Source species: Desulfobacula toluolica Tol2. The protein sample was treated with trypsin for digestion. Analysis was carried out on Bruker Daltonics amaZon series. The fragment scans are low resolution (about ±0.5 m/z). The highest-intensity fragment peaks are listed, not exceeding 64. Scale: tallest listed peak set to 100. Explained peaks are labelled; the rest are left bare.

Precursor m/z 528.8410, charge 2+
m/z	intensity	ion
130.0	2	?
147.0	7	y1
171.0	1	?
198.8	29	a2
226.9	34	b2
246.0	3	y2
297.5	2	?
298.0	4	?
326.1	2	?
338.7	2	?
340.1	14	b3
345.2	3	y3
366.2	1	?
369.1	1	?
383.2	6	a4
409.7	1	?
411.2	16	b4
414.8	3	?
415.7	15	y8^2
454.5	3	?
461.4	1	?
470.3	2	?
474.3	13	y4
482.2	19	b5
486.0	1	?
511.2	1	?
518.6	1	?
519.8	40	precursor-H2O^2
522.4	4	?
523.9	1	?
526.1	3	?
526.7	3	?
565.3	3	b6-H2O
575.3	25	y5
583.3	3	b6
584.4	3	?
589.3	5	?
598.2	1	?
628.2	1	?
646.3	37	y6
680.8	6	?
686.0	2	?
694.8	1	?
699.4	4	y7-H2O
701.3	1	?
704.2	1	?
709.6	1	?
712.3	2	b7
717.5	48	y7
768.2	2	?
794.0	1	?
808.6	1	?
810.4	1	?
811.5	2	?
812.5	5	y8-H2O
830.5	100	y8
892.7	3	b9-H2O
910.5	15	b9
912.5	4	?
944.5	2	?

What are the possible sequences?
ILLAATEVVK [0.99]